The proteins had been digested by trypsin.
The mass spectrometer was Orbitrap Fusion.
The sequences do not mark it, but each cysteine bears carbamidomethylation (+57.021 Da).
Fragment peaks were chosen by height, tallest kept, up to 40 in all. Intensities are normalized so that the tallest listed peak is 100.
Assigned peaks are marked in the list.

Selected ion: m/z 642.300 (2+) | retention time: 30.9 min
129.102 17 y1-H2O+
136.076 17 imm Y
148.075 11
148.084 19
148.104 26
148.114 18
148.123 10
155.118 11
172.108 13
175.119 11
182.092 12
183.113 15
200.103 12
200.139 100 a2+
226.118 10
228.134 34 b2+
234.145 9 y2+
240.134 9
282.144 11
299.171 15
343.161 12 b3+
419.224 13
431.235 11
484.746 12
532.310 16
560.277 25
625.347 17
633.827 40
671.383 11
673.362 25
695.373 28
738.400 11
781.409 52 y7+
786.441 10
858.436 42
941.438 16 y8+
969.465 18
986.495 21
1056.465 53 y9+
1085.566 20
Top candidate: NIDCPSSYISK
Chance of being right: 99%
Modifications: only the fixed ones
Chemical formula: C54H86N14O20S
Theoretical neutral mass: 1282.5864 Da
Bonds covered: 4 of 10
Probable second peptide in the scan: QAVQYYLNGTK, 2+, precursor 642.83. Ions: 200.10 -> b2+; 299.17 -> b3+; 419.22 -> y4+; 532.31 -> y5+; 695.37 -> y6+; 858.44 -> y7+; 986.50 -> y8+; 1085.57 -> y9+